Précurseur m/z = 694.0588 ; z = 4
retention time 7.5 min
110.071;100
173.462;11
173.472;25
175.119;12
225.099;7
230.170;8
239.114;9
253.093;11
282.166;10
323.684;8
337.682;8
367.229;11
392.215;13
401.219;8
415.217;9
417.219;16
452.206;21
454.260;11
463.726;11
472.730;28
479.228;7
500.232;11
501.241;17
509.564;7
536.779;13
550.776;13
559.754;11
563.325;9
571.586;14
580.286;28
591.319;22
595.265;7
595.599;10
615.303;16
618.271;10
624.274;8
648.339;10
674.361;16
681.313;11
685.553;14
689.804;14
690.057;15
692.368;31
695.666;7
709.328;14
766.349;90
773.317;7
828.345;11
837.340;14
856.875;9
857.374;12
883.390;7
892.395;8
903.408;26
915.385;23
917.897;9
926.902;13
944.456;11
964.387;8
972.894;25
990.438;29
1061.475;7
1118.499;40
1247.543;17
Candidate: [TMT6plex]-HSHTHDGVEC[Carbamidomethyl]HEGASHGEYGANR
Confidence: very strong
Competing matches: -
PTMs: a TMT 6/10/11-plex tag on the N-terminus and carbamidomethylation on C10
Elemental formula: C110[13C]4H166N39[15N]O40S
Monoisotopic mass: 2772.2010 Da
Error: +1.8 ppm
Bond coverage: 19 of 22
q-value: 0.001
Species: Chaetomium thermophilum
Precursor neutral mass: 2772.206 Da
Peak assignments: 110.07 H immonium | 766.35 y7 | 1118.50 y11 | 692.37 b4 | 990.44 y9 | 472.73 b6++ | 580.29 y5 | 903.41 y8 | 972.89 y18++ | 915.39 y17++ | 591.32 b3 | 452.21 y8++ | 1247.54 y12 | 501.24 b7++ | 615.30 b9++ | 674.36 b4-H2O | 417.22 y4 | 690.06 parent-NH3++++ iso1 | 689.80 parent-NH3++++ | 709.33 y6 | 837.34 y15++ | 571.59 b13+++ | 926.90 b15-H2O++ | 550.78 b8++ | 857.37 b13++ iso1 | 175.12 y1 | 463.73 b6-H2O++ | 944.46 b6 | 367.23 b1 | 253.09 internal HD | 454.26 b2 | 559.75 y11++ | 595.60 b14+++ iso1 | 239.11 internal HT | 415.22 b5++ | 563.33 a3 | 856.88 b13++ | 964.39 y18-NH3++ | 624.27 y12++ | 230.17 whole tag | 337.68 b4-H2O++ | 892.40 b14++ | 509.56 b11+++ | 595.27 b14+++ | 1061.48 y10 | 883.39 b14-H2O++ | 225.10 internal SH

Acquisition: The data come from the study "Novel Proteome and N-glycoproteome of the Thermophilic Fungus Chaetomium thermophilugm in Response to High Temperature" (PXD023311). The sample was obtained from Thermochaetoides thermophila. Sample conditions: strain: CGMCC 3.17990; material: mycelium; medium: CCM medium; time: 3 days growth; temperature: 30, 50 and 55 °C mixed in one TMT set; fraction: 1. Proteins were subjected to digestion with trypsin. Fragment spectra were generated by HCD and measured on Q Exactive Plus.